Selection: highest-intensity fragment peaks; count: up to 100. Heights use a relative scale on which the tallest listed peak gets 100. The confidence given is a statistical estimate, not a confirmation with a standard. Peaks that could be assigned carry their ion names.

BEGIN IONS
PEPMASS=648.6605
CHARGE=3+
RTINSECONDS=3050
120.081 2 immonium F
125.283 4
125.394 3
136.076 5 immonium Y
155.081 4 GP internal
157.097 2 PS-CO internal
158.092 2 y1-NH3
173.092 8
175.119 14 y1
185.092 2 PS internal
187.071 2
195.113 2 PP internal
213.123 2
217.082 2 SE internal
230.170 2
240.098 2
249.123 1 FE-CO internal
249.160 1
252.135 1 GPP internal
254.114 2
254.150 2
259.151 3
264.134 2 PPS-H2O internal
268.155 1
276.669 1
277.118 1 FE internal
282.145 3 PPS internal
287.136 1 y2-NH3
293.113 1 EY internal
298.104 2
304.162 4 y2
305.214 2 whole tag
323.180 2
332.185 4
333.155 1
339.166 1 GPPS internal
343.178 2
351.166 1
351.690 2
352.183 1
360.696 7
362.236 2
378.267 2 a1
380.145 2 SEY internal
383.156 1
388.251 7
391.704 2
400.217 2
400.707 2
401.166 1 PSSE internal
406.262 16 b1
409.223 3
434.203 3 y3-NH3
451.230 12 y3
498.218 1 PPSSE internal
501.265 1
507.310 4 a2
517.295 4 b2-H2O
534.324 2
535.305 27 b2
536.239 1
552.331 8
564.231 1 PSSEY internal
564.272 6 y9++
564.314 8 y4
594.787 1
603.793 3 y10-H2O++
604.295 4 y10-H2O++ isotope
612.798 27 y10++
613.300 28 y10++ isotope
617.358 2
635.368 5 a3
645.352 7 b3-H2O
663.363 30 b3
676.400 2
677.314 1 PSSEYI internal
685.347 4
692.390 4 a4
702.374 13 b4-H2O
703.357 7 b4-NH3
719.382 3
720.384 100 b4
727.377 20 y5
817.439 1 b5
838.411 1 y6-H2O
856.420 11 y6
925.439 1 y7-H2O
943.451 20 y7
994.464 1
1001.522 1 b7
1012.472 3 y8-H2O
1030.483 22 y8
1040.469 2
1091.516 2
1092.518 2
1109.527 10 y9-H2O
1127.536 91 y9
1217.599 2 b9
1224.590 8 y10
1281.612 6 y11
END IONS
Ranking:
#1 [TMTpro]-TEQGPPSSEYIFER | 0.99
Modified residues: a TMTpro tag on the N-terminus; Precursor error: -0.0 ppm; Bonds covered: 13 of 13; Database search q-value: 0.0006; Source protein: Ornithine aminotransferase, mitochondrial (Oat, P29758); Residues: 33-46; Organism: Mus musculus; Observed mass: 1942.960 Da

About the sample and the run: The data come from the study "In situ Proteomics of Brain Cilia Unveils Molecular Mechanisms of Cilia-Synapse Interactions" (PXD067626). Taxonomy: Mus musculus. Sample conditions: extract: streptavidin-enriched biotinylated proteins; fraction: fraction 3. Proteolysis was carried out with trypsin. Spectra were acquired by HCD fragmentation.